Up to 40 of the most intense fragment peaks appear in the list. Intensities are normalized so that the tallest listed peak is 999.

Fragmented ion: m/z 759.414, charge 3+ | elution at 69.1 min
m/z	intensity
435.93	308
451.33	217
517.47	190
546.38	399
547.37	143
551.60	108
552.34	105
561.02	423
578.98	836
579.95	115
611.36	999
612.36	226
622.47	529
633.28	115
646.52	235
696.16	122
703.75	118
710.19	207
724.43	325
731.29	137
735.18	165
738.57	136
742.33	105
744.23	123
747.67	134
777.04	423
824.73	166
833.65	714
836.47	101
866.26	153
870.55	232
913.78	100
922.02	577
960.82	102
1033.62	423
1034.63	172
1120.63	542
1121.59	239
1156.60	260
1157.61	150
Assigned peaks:
y2 611.36
y7++ 578.98
b12++ 833.65
b7 1120.63
y8++ 622.47
b11++ 777.04
b6 1033.62
b7++ 561.02
b2 546.38
y3 724.43
b5++ 435.93
y7 1156.60
b7 M+1 1121.59
b5 870.55
y2 M+1 612.36
y1 451.33
b6++ 517.47
b6 M+1 1034.63
y12++ 866.26
y7 M+1 1157.61
b2 M+1 547.37
y9++ 703.75
b13++ 913.78
Sequences that fit: {"[+304.2071]-LQPQVYSPGDYIC[+57.0215]K[+304.2071]": "99%"}
Modifications: a TMTpro tag on the N-terminus, carbamidomethylation on C13 and a TMTpro tag on K14
Elemental formula: C91[13C]14H164N20[15N]4O29S
Monoisotopic mass: 2275.2168 Da
Cleavages seen: 7 of 13
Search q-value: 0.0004
From protein: Cyclic nucleotide-gated channel alpha-1 (CNGA1, P29973)
Residues: 491-504
Taxon: Homo sapiens

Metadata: Species: Homo sapiens. The sample: material: retina (macular punch inferior to fovea); mixed in multiplex: post-mortem interval 12 h and 18 h, 7 donors; fraction: high pH fraction 28% acetonitrile. Proteins were cut into peptides with trypsin. Instrument: Orbitrap Eclipse (fragmentation by CID). Fragments were measured at unit resolution, so match them within 0.5 m/z.